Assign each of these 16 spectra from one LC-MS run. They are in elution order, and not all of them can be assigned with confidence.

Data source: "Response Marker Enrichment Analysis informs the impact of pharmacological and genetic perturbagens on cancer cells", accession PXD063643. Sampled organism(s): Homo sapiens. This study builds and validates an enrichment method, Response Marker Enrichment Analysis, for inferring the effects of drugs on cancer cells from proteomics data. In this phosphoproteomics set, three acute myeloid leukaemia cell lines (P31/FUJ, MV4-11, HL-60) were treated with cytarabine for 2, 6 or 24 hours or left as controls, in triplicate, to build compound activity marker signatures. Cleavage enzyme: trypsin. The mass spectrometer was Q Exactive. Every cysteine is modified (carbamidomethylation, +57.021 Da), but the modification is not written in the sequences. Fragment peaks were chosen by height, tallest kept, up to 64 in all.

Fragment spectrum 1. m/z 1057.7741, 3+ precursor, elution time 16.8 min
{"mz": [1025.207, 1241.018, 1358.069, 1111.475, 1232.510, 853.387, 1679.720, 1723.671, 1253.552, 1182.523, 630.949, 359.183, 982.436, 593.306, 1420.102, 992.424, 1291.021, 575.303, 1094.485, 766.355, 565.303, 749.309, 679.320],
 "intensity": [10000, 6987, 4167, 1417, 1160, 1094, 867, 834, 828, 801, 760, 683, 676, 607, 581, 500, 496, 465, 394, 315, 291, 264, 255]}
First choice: GSLTPHPAACDKDGQTDS(+79.97)AAEESSSQETSK, probability 0.45 or GSLTPHPAACDKDGQT(+79.97)DSAAEESSSQETSK, probability 0.40
Protein: Peregrin (BRPF1, P55201); Position in protein: 843-872; Species: Homo sapiens; Neutral mass: 3170.300 Da
Assigned peaks (best match):
mz,ion
679.320,y6
766.355,y7
853.387,y8
982.436,y9
1111.475,y10
1182.523,y11
1253.552,y12
593.306,b6
1241.018,y24-H3PO4²⁺
1358.069,y26-H3PO4²⁺
575.303,b6-H2O

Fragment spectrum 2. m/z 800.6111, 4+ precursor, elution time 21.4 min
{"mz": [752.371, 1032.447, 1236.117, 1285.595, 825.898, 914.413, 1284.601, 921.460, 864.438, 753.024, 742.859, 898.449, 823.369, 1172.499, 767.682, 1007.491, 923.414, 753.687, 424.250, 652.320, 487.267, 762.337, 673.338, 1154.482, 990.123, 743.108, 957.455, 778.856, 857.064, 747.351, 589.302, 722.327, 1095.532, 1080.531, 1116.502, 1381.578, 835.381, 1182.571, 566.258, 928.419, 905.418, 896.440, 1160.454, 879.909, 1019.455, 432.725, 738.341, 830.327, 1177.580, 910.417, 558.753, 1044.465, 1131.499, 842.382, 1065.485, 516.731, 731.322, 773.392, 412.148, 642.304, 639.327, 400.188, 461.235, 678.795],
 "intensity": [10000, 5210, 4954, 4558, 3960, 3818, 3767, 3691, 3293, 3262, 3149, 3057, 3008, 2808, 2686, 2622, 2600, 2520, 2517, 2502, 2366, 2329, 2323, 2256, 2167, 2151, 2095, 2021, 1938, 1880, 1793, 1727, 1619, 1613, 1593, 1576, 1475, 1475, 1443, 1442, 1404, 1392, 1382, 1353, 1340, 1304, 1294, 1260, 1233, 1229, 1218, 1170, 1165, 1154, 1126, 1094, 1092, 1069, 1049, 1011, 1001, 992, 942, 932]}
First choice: CAPSAGS(+79.97)PAAAVGRESPGAAATSSSGPQAQQHR, probability 0.50 or CAPSAGSPAAAVGRES(+79.97)PGAAATSSSGPQAQQHR, probability 0.20 or CAPS(+79.97)AGSPAAAVGRESPGAAATSSSGPQAQQHR, probability 0.15
Protein: 7SK snRNA methylphosphate capping enzyme (MEPCE, Q7L2J0); Position in protein: 54-86; Species: Homo sapiens; Neutral mass: 3198.415 Da
Assigned peaks (best match):
mz,ion
639.327,y5
864.438,y7
432.725,y7²⁺
921.460,y8
461.235,y8²⁺
1095.532,y10
1182.571,y11
642.304,y12²⁺
825.898,y17²⁺
990.123,y31³⁺
923.414,b20²⁺
1236.117,y26-H2O²⁺

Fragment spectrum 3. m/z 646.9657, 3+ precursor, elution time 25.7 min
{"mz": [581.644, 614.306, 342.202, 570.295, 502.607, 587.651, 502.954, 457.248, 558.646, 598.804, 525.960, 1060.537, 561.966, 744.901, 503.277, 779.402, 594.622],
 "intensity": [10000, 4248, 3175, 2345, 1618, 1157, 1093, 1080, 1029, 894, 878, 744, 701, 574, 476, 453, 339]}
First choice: S(+79.97)VS(+79.97)PLRPETEARPPSR, probability 0.60
Neutral mass: 1937.875 Da
Assigned peaks:
mz,ion
342.202,y6²⁺
457.248,y8²⁺
570.295,y10²⁺
502.607,y13³⁺
744.901,y13-NH3²⁺
614.306,precursor-H3PO4³⁺

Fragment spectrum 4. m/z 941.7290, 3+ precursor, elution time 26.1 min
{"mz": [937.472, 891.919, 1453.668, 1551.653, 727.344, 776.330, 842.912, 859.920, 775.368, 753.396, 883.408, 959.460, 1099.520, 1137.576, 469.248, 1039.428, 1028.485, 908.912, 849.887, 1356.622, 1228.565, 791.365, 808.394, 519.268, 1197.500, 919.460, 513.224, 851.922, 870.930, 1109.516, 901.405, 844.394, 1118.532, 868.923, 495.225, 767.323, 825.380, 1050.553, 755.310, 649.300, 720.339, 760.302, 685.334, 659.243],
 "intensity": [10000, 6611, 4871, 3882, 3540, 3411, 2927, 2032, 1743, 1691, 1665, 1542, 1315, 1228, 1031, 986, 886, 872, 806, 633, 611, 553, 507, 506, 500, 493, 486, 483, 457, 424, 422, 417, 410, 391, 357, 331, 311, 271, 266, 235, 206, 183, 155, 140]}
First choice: GECSGPATVNNSS(+79.97)DTESIPSPHTEAAK, probability 0.35 or GECSGPATVNNS(+79.97)SDTESIPSPHTEAAK, probability 0.25 or GECSGPATVNNSSDT(+79.97)ESIPSPHTEAAK, probability 0.15 or GECSGPAT(+79.97)VNNSSDTESIPSPHTEAAK, probability 0.05
Protein: Nuclear receptor corepressor 2 (NCOR2, Q9Y618); Position in protein: 734-760; Species: Homo sapiens; Neutral mass: 2822.165 Da
Assigned peaks (best match):
mz,ion
519.268,y5
753.396,y7
937.472,y9
469.248,y9²⁺
1050.553,y10
1137.576,y11
659.243,b7
760.302,b8
919.460,y9-H2O

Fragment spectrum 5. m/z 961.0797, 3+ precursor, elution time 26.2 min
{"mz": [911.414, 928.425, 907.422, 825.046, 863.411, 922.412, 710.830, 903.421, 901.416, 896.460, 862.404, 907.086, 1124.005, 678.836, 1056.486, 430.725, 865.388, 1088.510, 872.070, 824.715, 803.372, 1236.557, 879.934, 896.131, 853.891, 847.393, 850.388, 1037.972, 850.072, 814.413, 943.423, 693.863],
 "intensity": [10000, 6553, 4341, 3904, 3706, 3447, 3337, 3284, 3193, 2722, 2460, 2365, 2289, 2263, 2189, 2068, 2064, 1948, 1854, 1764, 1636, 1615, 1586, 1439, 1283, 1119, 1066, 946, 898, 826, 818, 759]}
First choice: GNAS(+79.97)PGAATHDSLSDYGPQDSRPTPM(+15.99)R, probability 0.60
Neutral mass: 2880.217 Da
Assigned peaks:
mz,ion
430.725,y7²⁺
710.830,y12²⁺
1037.972,y18²⁺
1088.510,y19²⁺
1124.005,y20²⁺
1236.557,y23²⁺
678.836,y12-CH4SO²⁺
903.421,y16-NH3²⁺
1056.486,y19-CH4SO²⁺
928.425,precursor-H3PO4³⁺

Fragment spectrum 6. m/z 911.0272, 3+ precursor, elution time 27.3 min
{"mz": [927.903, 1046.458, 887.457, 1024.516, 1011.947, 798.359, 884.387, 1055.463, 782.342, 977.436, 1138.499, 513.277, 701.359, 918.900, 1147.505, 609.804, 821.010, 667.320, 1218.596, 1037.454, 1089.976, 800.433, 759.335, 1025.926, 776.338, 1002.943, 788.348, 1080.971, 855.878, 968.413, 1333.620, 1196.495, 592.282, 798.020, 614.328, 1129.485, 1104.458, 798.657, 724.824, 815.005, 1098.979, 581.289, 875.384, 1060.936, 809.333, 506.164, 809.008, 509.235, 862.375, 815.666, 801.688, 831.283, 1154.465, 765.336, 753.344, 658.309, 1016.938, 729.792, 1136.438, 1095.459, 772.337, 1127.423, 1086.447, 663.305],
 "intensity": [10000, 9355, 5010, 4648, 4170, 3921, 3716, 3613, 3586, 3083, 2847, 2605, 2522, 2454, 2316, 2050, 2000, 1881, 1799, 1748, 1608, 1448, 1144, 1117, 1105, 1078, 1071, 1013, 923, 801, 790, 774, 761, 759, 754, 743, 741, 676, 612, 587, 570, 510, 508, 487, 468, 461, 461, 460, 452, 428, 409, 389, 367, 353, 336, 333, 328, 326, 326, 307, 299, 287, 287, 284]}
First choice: ATS(+79.97)PSSS(+79.97)VSGDFDDGHHSVSTPGPSR, probability 0.80 or AT(+79.97)SPSSS(+79.97)VSGDFDDGHHSVSTPGPSR, probability 0.15
Protein: Protein polybromo-1 (PBRM1, Q86U86); Position in protein: 8-33; Species: Homo sapiens; Neutral mass: 2730.060 Da
Assigned peaks (best match):
mz,ion
513.277,y5
614.328,y6
701.359,y7
800.433,y8
887.457,y9
1024.516,y10
581.289,y11²⁺
1218.596,y12
609.804,y12²⁺
1333.620,y13
667.320,y13²⁺
724.824,y14²⁺
798.359,y15²⁺
855.878,y16²⁺
884.387,y17²⁺
927.903,y18²⁺
977.436,y19²⁺
1060.936,y20²⁺
1104.458,y21²⁺
1196.495,y23²⁺
658.309,y13-H2O²⁺
875.384,y17-H2O²⁺
918.900,y18-H2O²⁺
1011.947,y20-H3PO4²⁺
1055.463,y21-H3PO4²⁺
1095.459,y21-H2O²⁺
1098.979,y22-H3PO4²⁺
1147.505,y23-H3PO4²⁺
506.164,b5-H2O

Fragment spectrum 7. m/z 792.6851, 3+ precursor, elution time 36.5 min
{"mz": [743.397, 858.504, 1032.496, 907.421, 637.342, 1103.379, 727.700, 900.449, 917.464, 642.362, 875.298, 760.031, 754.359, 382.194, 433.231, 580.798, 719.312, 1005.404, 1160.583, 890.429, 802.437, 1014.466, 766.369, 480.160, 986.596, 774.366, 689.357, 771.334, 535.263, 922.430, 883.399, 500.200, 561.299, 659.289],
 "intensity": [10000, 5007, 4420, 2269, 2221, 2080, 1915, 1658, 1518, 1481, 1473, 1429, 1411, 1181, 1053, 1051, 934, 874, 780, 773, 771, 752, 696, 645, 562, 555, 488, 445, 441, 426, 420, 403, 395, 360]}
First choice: RSS(+79.97)S(+79.97)PAELDLKDDLQQTQGK, probability 0.40 or RS(+79.97)SS(+79.97)PAELDLKDDLQQTQGK, probability 0.40 or RS(+79.97)S(+79.97)SPAELDLKDDLQQTQGK, probability 0.10
Protein: Ral GTPase-activating protein subunit alpha-2 (RALGAPA2, Q2PPJ7); Position in protein: 818-837; Species: Homo sapiens; Neutral mass: 2375.033 Da
Assigned peaks (best match):
mz,ion
561.299,y5
689.357,y6
802.437,y7
917.464,y8
1032.496,y9
1160.583,y10
580.798,y10²⁺
637.342,y11²⁺
1103.379,b9
900.449,y8-NH3
480.160,b4-H3PO4
1005.404,b9-H3PO4
760.031,precursor-H3PO4³⁺

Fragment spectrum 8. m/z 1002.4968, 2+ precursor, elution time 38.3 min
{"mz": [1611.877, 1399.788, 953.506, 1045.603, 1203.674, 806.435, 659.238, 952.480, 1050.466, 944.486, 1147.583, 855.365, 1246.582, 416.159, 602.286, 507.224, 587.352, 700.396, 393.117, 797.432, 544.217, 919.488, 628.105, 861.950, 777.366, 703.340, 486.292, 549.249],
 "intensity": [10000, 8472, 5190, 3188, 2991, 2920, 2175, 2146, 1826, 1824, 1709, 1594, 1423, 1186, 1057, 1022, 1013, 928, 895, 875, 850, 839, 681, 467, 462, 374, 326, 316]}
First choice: S(+79.97)PQPDPVGTPTIFKPQSK, probability 0.90
Modified residues: phosphorylation on S1; Share of listed intensity explained: 68%; Protein: Proliferation marker protein Ki-67 (MKI67, P46013); Position in protein: 2223-2240; Species: Homo sapiens; Neutral mass: 2002.979 Da
Assigned peaks:
mz,ion
587.352,y5
1045.603,y9
1203.674,y11
1399.788,y13
700.396,y13²⁺
1611.877,y15
806.435,y15²⁺
393.117,b3
797.432,y15-H2O²⁺
861.950,y16-NH3²⁺
507.224,b5-H3PO4
703.340,b7-H3PO4
953.506,precursor-H3PO4²⁺

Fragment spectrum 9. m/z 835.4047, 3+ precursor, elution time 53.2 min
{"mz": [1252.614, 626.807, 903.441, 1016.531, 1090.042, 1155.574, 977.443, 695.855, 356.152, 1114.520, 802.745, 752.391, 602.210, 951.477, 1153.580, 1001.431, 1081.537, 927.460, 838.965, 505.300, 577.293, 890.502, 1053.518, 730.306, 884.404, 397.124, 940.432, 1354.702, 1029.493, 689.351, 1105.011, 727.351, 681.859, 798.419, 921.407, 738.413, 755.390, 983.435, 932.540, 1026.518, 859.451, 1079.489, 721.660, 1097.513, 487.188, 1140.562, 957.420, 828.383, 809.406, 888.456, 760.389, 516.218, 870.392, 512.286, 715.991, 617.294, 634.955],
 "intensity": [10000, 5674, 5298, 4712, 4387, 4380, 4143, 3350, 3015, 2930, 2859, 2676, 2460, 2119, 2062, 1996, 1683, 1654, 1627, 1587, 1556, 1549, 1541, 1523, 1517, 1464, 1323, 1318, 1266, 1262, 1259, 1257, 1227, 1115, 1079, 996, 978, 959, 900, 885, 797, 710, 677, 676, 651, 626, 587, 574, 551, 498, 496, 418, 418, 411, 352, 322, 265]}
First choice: PEEMDKPLISLHLVDS(+79.97)DSSLAK, probability 0.95
Modified residues: phosphorylation on S16; Share of listed intensity explained: 45%; Protein: Metalloreductase STEAP3 (STEAP3, Q658P3); Position in protein: 2-23; Species: Homo sapiens; Neutral mass: 2503.192 Da
Assigned peaks:
mz,ion
505.300,y5
1001.431,y9
1114.520,y10
356.152,b3
487.188,b4
602.210,b5
730.306,b6
940.432,b8
1053.518,b9
1140.562,b10
695.855,b12²⁺
752.391,b13²⁺
859.451,b15²⁺
689.351,y7-H3PO4
903.441,y9-H3PO4
1016.531,y10-H3PO4
1153.580,y11-H3PO4
577.293,y11-H3PO4²⁺
838.965,y16-H3PO4²⁺
951.477,b17-H3PO4²⁺
802.745,precursor-H3PO4³⁺

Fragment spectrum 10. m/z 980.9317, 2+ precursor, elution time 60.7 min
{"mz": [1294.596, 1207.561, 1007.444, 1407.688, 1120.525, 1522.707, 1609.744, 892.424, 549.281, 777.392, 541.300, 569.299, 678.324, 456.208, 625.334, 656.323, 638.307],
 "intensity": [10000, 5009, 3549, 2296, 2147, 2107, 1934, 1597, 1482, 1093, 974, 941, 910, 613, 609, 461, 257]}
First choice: AS(+79.97)LSDLSSLDDVEGMSVR, probability 0.95
Modified residues: phosphorylation on S2; Share of listed intensity explained: 95%; Protein: E3 ubiquitin-protein ligase RNF34 (RNF34, Q969K3); Position in protein: 253-270; Species: Homo sapiens; Neutral mass: 1959.849 Da
Assigned peaks:
mz,ion
549.281,y5
678.324,y6
777.392,y7
892.424,y8
1007.444,y9
1120.525,y10
1207.561,y11
1294.596,y12
1407.688,y13
1522.707,y14
1609.744,y15
456.208,b5-H3PO4
569.299,b6-H3PO4
656.323,b7-H3PO4

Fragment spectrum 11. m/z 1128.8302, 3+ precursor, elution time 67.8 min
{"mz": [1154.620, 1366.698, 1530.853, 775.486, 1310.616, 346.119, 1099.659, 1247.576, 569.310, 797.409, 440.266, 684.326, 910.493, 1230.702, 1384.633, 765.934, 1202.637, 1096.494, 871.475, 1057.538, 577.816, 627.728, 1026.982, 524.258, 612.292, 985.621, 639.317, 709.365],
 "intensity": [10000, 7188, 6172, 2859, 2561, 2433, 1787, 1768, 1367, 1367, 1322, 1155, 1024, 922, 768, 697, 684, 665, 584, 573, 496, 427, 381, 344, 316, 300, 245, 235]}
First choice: YLGDAFGS(+79.97)PQTDHGFETDPDPFLLDEPAPR, probability 0.90
Modified residues: phosphorylation on S8; Share of listed intensity explained: 59%; Protein: Zinc finger protein 395 (ZNF395, Q9H8N7); Position in protein: 241-270; Species: Homo sapiens; Neutral mass: 3383.469 Da
Assigned peaks:
mz,ion
440.266,y4
569.310,y5
684.326,y6
797.409,y7
910.493,y8
1154.620,y10
577.816,y10²⁺
1366.698,y12
1026.982,y18²⁺
1247.576,y22²⁺
1310.616,y24-H3PO4²⁺

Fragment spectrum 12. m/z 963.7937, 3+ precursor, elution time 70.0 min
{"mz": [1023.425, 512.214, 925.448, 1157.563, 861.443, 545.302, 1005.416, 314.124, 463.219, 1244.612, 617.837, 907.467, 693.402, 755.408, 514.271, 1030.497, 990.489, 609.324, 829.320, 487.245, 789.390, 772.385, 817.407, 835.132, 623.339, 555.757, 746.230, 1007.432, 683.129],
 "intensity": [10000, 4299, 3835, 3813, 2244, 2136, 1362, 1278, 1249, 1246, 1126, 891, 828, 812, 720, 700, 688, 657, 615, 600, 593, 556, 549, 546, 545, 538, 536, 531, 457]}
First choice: EAEALLQSMGLTPESPIVPPPM(+15.99)S(+79.97)PSSK, probability 0.65 or EAEALLQSMGLTPESPIVPPPM(+15.99)SPSS(+79.97)K, probability 0.10 or EAEALLQSMGLTPESPIVPPPM(+15.99)SPS(+79.97)SK, probability 0.10
Protein: Isoform 2B of Cytoplasmic dynein 1 intermediate chain 2 (DYNC1I2, Q13409-2); Position in protein: 59-85; Species: Homo sapiens; Neutral mass: 2888.359 Da
Assigned peaks (best match):
mz,ion
829.320,y7
1023.425,y9
512.214,y9²⁺
755.408,b7
1030.497,b10
1244.612,b12
487.245,y5-H3PO4
925.448,y9-H3PO4
1005.416,y9-H2O
463.219,y9-H3PO4²⁺
617.837,y12-H3PO4²⁺
609.324,b6-H2O
623.339,int. PESPIV

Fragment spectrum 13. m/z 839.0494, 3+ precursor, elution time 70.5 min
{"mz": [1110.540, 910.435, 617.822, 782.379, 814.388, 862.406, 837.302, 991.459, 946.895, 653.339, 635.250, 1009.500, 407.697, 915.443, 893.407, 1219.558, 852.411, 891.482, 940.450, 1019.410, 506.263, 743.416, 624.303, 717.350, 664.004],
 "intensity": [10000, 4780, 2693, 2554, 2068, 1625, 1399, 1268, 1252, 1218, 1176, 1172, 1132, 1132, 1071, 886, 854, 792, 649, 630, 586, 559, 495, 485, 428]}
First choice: (-17.03)-QKS(+79.97)LDSDLSDGPVTVQEFMEVK, probability 0.70 or (-17.03)-QKSLDS(+79.97)DLSDGPVTVQEFMEVK, probability 0.20
Protein: ARF GTPase-activating protein GIT2 (GIT2, Q14161); Position in protein: 413-434; Species: Homo sapiens; Neutral mass: 2514.126 Da
Assigned peaks (best match):
mz,ion
506.263,y4
653.339,y5
782.379,y6
910.435,y7
1009.500,y8
1110.540,y9
635.250,b5
837.302,b7
893.407,y7-NH3
624.303,b6-H3PO4
852.411,b8-H3PO4
1019.410,b9-H2O

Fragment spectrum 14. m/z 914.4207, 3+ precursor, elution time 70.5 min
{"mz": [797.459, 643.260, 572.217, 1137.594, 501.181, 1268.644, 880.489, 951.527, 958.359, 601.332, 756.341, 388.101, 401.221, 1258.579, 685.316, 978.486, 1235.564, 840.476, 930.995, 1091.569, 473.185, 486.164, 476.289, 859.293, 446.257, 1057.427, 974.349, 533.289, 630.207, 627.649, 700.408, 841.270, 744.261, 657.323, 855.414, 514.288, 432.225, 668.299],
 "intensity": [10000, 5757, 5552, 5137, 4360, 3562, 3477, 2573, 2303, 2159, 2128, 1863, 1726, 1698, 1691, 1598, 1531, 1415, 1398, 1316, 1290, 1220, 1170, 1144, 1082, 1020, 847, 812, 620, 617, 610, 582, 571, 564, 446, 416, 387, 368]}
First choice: TNSAEVT(+79.97)PPVLSVMGEAT(+79.97)PVSIEPR, probability 0.55 or TNS(+79.97)AEVTPPVLSVMGEAT(+79.97)PVSIEPR, probability 0.25 or T(+79.97)NSAEVTPPVLSVMGEAT(+79.97)PVSIEPR, probability 0.20
Protein: Mitotic deacetylase-associated SANT domain protein (MIDEAS, Q6PJG2); Position in protein: 698-722; Species: Homo sapiens; Neutral mass: 2740.240 Da
Assigned peaks (best match):
mz,ion
401.221,y3
514.288,y4
601.332,y5
700.408,y6
797.459,y7
1235.564,y11
880.489,y8-H3PO4
951.527,y9-H3PO4
1137.594,y11-H3PO4
1268.644,y12-H3PO4
930.995,y18-H3PO4²⁺
685.316,b7-H3PO4
978.486,b10-H3PO4
1091.569,b11-H3PO4
1258.579,b12-H2O

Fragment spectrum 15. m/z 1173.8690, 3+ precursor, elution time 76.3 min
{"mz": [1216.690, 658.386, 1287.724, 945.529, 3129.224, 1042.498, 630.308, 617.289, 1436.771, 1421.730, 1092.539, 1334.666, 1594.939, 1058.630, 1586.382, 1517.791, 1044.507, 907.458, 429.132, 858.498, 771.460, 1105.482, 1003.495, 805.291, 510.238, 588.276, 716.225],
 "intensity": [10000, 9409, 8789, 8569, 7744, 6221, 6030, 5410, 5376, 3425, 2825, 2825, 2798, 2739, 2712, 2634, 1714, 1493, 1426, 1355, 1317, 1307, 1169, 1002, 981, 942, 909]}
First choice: S(+79.97)DDELLDDFFHDQSTATSQAGTLSSIPTALTR, probability 0.25 or SDDELLDDFFHDQSTATS(+79.97)QAGTLSSIPTALTR, probability 0.20 or SDDELLDDFFHDQSTAT(+79.97)SQAGTLSSIPTALTR, probability 0.15 or SDDELLDDFFHDQS(+79.97)TATSQAGTLSSIPTALTR, probability 0.15
Neutral mass: 3518.585 Da
Assigned peaks (best match):
mz,ion
658.386,y6
771.460,y7
858.498,y8
945.529,y9
1058.630,y10
1216.690,y12
1287.724,y13
429.132,b4-H3PO4

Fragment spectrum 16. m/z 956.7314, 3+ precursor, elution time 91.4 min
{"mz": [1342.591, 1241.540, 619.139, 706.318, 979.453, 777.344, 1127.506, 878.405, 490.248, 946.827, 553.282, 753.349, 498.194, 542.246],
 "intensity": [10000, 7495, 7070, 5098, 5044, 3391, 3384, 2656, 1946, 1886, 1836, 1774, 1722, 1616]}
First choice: (+42.01)-AADS(+79.97)EPESEVFEITDFTTASEWER, probability 0.60 or (+42.01)-AADSEPES(+79.97)EVFEITDFTTASEWER, probability 0.30
Protein: Rab3 GTPase-activating protein catalytic subunit (RAB3GAP1, Q15042); Position in protein: 2-25; Species: Homo sapiens; Neutral mass: 2867.172 Da
Assigned peaks (best match):
mz,ion
490.248,y3
706.318,y5
777.344,y6
878.405,y7
979.453,y8
1241.540,y10
1342.591,y11
542.246,int. PESEV